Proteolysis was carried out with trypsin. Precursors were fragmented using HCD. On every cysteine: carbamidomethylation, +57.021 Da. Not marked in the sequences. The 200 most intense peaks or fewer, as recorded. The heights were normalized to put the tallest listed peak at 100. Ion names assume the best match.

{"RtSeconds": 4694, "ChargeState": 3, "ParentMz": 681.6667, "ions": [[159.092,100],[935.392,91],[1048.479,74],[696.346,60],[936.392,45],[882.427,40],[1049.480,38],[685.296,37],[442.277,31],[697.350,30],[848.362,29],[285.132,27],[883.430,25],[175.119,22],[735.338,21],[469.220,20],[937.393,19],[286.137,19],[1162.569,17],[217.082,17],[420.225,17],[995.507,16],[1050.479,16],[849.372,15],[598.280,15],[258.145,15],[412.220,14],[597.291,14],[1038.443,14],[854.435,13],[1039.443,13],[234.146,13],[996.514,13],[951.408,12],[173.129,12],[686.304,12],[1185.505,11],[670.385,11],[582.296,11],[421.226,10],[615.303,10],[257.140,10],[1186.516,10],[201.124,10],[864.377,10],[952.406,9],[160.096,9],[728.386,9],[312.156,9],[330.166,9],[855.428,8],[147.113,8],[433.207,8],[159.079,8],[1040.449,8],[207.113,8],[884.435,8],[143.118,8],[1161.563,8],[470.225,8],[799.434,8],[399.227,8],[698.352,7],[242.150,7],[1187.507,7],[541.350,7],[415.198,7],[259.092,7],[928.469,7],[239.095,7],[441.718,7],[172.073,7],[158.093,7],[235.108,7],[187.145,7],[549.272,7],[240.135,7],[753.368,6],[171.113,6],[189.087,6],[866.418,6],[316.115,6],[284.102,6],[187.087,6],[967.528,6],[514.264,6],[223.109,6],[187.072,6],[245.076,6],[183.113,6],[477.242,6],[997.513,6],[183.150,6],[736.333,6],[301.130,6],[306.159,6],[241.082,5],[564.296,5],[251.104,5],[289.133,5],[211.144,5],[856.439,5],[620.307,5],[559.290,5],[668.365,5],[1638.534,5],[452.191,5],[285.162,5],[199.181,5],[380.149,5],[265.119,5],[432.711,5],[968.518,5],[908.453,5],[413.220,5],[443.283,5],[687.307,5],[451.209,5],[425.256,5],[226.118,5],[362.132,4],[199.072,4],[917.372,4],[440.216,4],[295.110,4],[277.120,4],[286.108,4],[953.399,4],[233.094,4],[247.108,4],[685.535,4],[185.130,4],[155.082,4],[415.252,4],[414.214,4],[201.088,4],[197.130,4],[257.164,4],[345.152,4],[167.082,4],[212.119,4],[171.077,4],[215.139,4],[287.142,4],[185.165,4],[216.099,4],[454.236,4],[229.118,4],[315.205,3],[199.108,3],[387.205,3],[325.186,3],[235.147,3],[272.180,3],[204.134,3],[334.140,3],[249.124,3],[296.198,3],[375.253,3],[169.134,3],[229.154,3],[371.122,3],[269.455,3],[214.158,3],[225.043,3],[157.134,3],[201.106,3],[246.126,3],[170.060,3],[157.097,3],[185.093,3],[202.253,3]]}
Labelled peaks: 157.097 [PS-CO internal]; 158.093 [y1-NH3+]; 159.092 [imm. W]; 160.096 [imm. W M+1]; 167.082 [PS-H2O internal]; 173.129 [SI-CO internal]; 175.119 [y1+]; 183.113 [SI-H2O internal]; 185.093 [PS internal]; 189.087 [SE-CO internal]; 199.072 [SE-H2O internal]; 201.124 [SI internal]; 217.082 [SE internal]; 223.109 [SY-CO internal]; 233.094 [SY-H2O internal]; 251.104 [SY internal]; 257.140 [a2+]; 285.132 [b2+]; 289.133 [y2-NH3+]; 295.110 [YM internal]; 301.130 [NW internal]; 306.159 [y2+]; 412.220 [PSIN internal]; 413.220 [PSIN internal M+1]; 414.214 [INW internal]; 432.711 [b7-H2O++]; 433.207 [b7-NH3++]; 441.718 [b7++]; 451.209 [b4-H2O+]; 469.220 [b4+]; 470.225 [b4+ M+1]; 564.296 [b5-H2O+]; 685.296 [y5+]; 686.304 [y5+ M+1]; 687.307 [y5+ M+2]; 696.346 [b6+]; 697.350 [b6+ M+1]; 698.352 [b6+ M+2]; 848.362 [y6+]; 849.372 [y6+ M+1]; 854.435 [a7+]; 882.427 [b7+]; 883.430 [b7+ M+1]; 884.435 [b7+ M+2]; 935.392 [y7+]; 936.392 [y7+ M+1]; 937.393 [y7+ M+2]; 995.507 [b8+]; 996.514 [b8+ M+1]; 997.513 [b8+ M+2]; 1048.479 [y8+]; 1049.480 [y8+ M+1]; 1050.479 [y8+ M+2]; 1161.563 [y9+]
Peptide: HFPSINWLISYSEYMR - 0.99
Modified residues: none
Chemical formula: C96H135N23O25S
Theoretical neutral mass: 2041.9720 Da
Precursor error: +3.1 ppm
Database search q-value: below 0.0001
Order not shown by the fragments: H1-F2, P3-S4, I5-N6, S12-Y14